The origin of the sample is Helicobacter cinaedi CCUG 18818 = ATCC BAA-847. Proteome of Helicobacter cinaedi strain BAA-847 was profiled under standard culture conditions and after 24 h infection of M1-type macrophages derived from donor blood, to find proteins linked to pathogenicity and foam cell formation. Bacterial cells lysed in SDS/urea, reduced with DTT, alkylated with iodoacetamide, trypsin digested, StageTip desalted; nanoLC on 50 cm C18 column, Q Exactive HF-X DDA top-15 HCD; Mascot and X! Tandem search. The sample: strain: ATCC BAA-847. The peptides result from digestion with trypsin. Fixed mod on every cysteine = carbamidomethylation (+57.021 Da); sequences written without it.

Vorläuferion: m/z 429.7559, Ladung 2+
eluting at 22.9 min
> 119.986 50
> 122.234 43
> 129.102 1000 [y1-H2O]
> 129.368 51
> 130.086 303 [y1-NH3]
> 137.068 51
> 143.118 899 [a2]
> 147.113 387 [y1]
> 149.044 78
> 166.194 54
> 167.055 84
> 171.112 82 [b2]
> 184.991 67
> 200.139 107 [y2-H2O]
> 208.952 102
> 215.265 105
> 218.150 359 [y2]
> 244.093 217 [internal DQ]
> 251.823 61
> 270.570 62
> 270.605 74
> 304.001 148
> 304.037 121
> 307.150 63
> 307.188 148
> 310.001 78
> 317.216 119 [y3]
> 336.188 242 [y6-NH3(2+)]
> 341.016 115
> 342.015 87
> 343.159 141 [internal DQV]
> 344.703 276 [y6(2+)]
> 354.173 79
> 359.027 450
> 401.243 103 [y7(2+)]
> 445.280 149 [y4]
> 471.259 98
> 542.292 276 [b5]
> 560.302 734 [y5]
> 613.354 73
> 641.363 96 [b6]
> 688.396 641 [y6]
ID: GLKDQVAK
Reliability: firm, 99%
Chemical formula: C37H67N11O12 | Theoretical neutral mass: 857.4971 Da | Mass error: +0.2 ppm | Share of listed intensity explained: 72% | From protein: DNA-binding protein HU (hup, A0AAI8QHU3) | Residues: 85-92 | Protein's organism: Helicobacter cinaedi | Neutral mass: 857.497 Da | Order not fixed by the main ion series: none